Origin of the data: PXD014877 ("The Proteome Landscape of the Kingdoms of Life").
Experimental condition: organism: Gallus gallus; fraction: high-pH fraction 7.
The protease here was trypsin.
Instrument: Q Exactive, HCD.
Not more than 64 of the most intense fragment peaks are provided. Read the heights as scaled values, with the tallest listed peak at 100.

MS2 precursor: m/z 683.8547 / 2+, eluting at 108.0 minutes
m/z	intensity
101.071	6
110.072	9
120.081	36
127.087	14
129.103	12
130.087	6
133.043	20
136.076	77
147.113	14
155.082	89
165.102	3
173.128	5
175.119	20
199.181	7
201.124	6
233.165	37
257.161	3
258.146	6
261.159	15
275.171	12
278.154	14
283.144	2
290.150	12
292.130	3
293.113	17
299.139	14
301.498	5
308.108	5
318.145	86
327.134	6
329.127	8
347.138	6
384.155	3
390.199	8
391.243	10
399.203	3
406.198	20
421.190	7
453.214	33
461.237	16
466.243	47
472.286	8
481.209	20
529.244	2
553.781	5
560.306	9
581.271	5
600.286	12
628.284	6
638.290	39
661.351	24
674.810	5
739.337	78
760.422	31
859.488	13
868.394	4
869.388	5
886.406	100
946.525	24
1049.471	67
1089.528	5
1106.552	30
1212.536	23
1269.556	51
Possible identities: {"LFC[+57.0215]SVVTVADQK": "99%"}
PTMs: carbamidomethylation on C3; Elemental formula: C60H99N15O19S; Calculated monoisotopic mass: 1365.6962 Da; Precursor mass error: -1.0 ppm; Bonds covered: 10 of 11; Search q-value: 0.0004; From protein: Dihydrouridine synthase 2 (DUS2, A0A8V1A9P1); Protein positions: 430-441; Residues whose order the peaks leave open: L1-F2
Peaks accounted for: 101.071 imm Q, 120.081 imm F, 129.103 y1-H2O, 130.087 y1-NH3, 133.043 imm C(cam), 147.113 y1, 233.165 a2, 257.161 y2-H2O, 258.146 y2-NH3, 261.159 b2, 275.171 y2, 329.127 int(C[+57.0215]SV-H2O), 347.138 int(C[+57.0215]SV), 390.199 y3, 421.190 b3, 461.237 y4, 553.781 y10²⁺, 560.306 y5, 661.351 y6, 760.422 y7, 859.488 y8, 946.525 y9, 1089.528 y10-NH3, 1106.552 y10